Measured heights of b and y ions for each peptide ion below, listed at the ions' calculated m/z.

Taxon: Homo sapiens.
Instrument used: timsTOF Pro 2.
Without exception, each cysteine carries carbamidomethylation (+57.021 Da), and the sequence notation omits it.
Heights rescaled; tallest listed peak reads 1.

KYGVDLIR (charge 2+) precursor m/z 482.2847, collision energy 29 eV
292.166 = 0.126 "b2"
401.287 = 0.213 "y3"
516.314 = 0.124 "y4"
563.282 = 0.094 "b5"
615.382 = 0.044 "y5"
672.404 = 1.000 "y6"
676.366 = 0.070 "b6"
789.451 = 0.020 "b7"
835.467 = 0.755 "y7"

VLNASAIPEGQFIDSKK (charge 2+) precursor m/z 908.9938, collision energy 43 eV
327.203 = 0.398 "b3"
362.240 = 0.204 "y3"
398.240 = 0.454 "b4"
477.267 = 0.389 "y4"
556.309 = 1.000 "b6"
590.351 = 0.324 "y5"
669.393 = 0.879 "b7"
737.419 = 0.093 "y6"
865.478 = 0.574 "y7"
895.488 = 0.093 "b9"
922.499 = 0.222 "y8"
1148.595 = 0.694 "y10"
1261.679 = 0.556 "y11"
1332.716 = 0.324 "y12"
1419.748 = 0.528 "y13"

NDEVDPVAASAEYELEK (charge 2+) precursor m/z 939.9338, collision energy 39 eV
230.077 = 0.670 "b2"
359.120 = 1.000 "b3"
389.239 = 0.443 "y3"
458.188 = 0.462 "b4"
518.282 = 0.387 "y4"
573.215 = 0.858 "b5"
670.268 = 0.283 "b6"
681.345 = 0.255 "y5"
769.336 = 0.679 "b7"
810.388 = 0.255 "y6"
840.373 = 0.340 "b8"
881.425 = 0.292 "y7"
911.411 = 0.604 "b9"
968.457 = 0.406 "y8"
1039.494 = 0.255 "y9"
1110.531 = 0.283 "y10"
1198.522 = 0.132 "b12"
1209.600 = 0.396 "y11"
1306.652 = 0.274 "y12"
1361.586 = 0.368 "b13"
1421.679 = 0.160 "y13"

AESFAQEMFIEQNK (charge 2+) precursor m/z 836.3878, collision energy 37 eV
201.087 = 0.288 "b2"
261.156 = 0.337 "y2"
288.119 = 0.337 "b3"
389.214 = 0.600 "y3"
435.187 = 0.331 "b4"
506.225 = 0.444 "b5"
518.257 = 1.000 "y4"
631.341 = 0.413 "y5"
634.283 = 0.519 "b6"
763.326 = 0.475 "b7"
778.409 = 0.731 "y6"
894.366 = 0.375 "b8"
909.450 = 0.419 "y7"
1038.492 = 0.481 "y8"
1041.435 = 0.444 "b9"
1154.519 = 0.137 "b10"
1166.551 = 0.219 "y9"
1237.588 = 0.125 "y10"
1283.561 = 0.312 "b11"
1384.657 = 0.131 "y11"
1411.620 = 0.125 "b12"
1471.689 = 0.125 "y12"

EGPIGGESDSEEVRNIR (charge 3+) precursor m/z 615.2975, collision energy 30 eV
284.124 = 0.054 "b3"
329.211 = 0.060 "y5++"
393.733 = 0.065 "y6++"
454.230 = 0.051 "b5"
458.254 = 0.023 "y7++"
501.770 = 0.096 "y8++"
559.283 = 0.062 "y9++"
602.799 = 0.074 "y10++"
640.294 = 0.053 "b7"
657.415 = 0.030 "y5"
667.321 = 0.074 "y11++"
695.831 = 0.486 "y12++"
724.342 = 1.000 "y13++"
727.326 = 0.067 "b8"
780.884 = 0.144 "y14++"
829.411 = 0.078 "y15++"
857.921 = 0.023 "y16++"
929.385 = 0.024 "b10"
1002.533 = 0.040 "y8"
1204.592 = 0.024 "y10"